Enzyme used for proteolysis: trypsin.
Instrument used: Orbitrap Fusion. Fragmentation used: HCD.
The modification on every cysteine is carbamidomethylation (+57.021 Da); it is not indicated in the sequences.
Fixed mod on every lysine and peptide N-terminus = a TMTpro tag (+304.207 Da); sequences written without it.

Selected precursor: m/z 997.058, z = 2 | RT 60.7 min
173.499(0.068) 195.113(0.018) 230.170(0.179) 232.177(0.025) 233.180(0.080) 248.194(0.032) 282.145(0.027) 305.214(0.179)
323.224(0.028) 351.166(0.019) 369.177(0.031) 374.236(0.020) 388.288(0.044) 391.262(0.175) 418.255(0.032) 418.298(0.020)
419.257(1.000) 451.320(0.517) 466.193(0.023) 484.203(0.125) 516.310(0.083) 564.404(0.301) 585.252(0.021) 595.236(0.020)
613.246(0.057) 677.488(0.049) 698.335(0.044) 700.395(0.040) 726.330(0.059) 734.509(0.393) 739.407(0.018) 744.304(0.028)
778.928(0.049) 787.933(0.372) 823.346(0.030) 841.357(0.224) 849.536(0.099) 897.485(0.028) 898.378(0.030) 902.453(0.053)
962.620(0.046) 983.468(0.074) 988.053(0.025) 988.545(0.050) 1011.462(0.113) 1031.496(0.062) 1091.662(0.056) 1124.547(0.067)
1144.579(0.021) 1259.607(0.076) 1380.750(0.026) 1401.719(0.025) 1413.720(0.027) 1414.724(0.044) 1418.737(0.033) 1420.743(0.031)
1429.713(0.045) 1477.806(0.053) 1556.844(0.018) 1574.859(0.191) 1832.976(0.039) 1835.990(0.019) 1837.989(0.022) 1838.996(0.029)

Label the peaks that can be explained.
y1 +K = 451.320 | y2 +I = 564.404 | y3 +I = 677.488 | y4 +G = 734.509 | y5 +D = 849.536 | y6 +L = 962.620 | y7 +E = 1091.662 | y10 +SSD = 1380.750 | y11 +P = 1477.806 | y11++ = 739.407 | y12 +P = 1574.859 | y12++ = 787.933 | b1 +N = 419.257 | b2 +P = 516.310 | b4 +PS = 700.395 | b6 +SD = 902.453 | b7 +E = 1031.496 | b8 +L = 1144.579 | b9 +D = 1259.607 | b11 +GI = 1429.713 | y12-H2O = 1556.844 | y12-H2O++ = 778.928 | a1 = 391.262 | a11 = 1401.719 | precursor-H2O++ = 988.053 | precursor-NH3++ = 988.545 | int(PP) = 195.113 | int(PPS) = 282.145 | int(PPSS) = 369.177 | int(PPSSD) = 484.203 | int(PPSSDE) = 613.246 | whole tag = 305.214

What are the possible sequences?
NPPSSDELDGIIK (0.99)

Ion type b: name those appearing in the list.
b1, b2, b4, b6, b7, b8, b9 and b11.

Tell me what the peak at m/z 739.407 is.
m/z 739.407: y11++, the last 11 residues (PSSDELDGIIK), charge 2+.